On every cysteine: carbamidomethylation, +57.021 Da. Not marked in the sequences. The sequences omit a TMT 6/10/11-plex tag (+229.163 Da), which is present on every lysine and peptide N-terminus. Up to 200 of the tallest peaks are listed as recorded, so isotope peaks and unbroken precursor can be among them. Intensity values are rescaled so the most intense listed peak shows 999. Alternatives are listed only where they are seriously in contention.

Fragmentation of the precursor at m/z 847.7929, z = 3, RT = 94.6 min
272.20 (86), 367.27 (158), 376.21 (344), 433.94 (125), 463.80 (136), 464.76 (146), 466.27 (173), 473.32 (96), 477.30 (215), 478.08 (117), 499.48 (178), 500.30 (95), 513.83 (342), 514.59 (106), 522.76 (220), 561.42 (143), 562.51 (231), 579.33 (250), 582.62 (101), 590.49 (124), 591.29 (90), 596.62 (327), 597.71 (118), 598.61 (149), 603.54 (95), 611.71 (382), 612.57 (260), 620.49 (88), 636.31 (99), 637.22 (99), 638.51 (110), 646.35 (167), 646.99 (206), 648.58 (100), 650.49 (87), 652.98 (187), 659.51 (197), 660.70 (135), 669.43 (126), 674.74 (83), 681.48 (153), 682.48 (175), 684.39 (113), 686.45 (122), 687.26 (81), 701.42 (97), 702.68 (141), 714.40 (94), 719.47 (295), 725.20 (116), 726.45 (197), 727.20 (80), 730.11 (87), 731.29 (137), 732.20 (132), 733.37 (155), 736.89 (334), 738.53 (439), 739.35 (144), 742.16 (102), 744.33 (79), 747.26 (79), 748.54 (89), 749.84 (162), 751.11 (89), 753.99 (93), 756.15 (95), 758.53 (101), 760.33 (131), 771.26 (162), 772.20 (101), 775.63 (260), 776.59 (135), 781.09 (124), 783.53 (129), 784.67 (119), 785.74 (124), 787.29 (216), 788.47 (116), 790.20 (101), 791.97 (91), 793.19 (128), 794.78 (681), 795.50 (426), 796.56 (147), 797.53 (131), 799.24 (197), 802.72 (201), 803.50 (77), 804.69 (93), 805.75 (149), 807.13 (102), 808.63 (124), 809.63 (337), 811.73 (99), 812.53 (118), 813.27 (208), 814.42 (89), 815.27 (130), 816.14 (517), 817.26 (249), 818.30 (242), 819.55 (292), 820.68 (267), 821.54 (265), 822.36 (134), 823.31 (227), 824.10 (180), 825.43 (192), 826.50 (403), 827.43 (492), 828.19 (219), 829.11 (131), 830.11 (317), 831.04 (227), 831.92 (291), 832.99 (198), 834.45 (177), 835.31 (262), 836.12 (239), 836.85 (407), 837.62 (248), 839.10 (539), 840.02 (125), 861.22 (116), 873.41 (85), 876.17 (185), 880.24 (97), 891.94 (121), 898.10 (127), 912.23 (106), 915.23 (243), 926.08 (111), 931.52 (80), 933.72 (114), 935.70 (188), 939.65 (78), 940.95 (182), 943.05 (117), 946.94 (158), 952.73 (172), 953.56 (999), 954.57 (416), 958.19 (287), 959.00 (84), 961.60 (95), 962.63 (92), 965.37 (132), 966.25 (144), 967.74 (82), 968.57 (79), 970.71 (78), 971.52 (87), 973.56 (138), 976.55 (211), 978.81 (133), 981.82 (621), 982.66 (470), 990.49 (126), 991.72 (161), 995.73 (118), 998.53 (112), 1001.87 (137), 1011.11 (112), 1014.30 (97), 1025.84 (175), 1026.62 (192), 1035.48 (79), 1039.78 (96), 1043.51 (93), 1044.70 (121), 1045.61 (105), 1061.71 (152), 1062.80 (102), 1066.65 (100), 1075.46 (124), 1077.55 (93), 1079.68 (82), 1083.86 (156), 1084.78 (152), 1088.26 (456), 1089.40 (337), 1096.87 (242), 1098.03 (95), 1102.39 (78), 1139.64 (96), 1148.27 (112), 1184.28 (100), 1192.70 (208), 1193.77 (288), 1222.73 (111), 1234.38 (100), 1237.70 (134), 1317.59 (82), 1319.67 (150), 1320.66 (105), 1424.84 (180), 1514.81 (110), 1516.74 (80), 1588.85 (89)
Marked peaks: 367.27 is b1, 376.21 is y1, 579.33 is b3, 590.49 is y3, 596.62 is b8++, 652.98 is b9++, 681.48 is b10++, 719.47 is y4, 738.53 is b11++, 794.78 is b12++, 912.23 is b14++, 931.52 is b6, 953.56 is y6, 954.57 is y6 iso1, 976.55 is b15++, 981.82 is y15++, 1039.78 is y16++, 1044.70 is b7, 1066.65 is y7, 1083.86 is b17++, 1088.26 is y17++, 1237.70 is y9, 1588.85 is b12
Match: HPDSHQLFIGNLPHEVDK
ID confidence: 99%
Next best: -
Mods: only the fixed ones
Molecular formula: C109[13C]8H179N29[15N]2O32
Precursor mass error: +1.1 ppm
Source protein: Ras GTPase-activating protein-binding protein 1 (G3BP1, Q13283)
Protein positions: 336-353
Observed mass: 2540.357 Da
Order not shown by the fragments: S4-Q6, P13-H14, V16-D17

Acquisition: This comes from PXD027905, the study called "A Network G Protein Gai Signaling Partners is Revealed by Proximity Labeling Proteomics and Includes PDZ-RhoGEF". The sample was prepared from Homo sapiens. Proteolysis: trypsin. Acquired on Orbitrap Fusion with CID. Low-resolution MS/MS; allow 0.5 m/z on fragment masses.